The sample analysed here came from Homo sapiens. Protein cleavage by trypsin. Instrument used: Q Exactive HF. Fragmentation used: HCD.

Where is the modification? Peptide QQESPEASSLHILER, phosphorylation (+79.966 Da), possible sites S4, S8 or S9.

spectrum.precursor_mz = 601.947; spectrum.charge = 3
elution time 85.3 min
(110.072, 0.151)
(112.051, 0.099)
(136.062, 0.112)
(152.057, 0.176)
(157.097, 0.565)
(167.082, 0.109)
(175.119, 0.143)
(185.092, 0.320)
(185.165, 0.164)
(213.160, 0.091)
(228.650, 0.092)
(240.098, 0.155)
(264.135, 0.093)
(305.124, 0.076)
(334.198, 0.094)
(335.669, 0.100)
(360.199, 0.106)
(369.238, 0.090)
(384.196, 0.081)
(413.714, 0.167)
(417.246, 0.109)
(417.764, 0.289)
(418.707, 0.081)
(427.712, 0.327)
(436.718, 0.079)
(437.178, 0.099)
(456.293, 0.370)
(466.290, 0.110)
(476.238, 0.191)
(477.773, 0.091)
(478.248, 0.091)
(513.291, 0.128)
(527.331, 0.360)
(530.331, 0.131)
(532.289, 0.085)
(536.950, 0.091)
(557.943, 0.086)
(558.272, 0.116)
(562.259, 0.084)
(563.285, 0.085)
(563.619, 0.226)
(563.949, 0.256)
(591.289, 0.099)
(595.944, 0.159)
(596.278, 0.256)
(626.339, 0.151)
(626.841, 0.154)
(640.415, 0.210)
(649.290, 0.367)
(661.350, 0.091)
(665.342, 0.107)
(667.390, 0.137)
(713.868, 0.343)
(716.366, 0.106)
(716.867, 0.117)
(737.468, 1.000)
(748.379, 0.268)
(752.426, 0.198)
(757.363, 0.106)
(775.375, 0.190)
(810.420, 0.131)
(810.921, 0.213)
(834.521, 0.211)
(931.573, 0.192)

Site: S4. Peptide: QQES(ph)PEASSLHILER. Localization to S4 is in line with y(8)^2+ at 477.773, y(9)^2+ at 513.291 and y(11)^2+ at 626.339; localization to S8 is not. Supporting ion data: y(8)^2+ at 477.773, y(9)^2+ at 513.291 and y(11)^2+ at 626.339. Fit: S4, not S9.

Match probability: 99%
Identified fragments: y(1) +R at 175.119, y(3) +LE at 417.246, y(4) +I at 530.331, y(5) +H at 667.390, y(5)^2+ at 334.198, y(8)^2+ +SSL at 477.773, y(9)^2+ +A at 513.291, y(11)^2+ +PE at 626.339, b(2)-NH3 at 240.098, precursor-H2O^3+ at 595.944, precursor-NH3^3+ at 596.278, Imm-H at 110.072, y(11)^2+ isotope at 626.841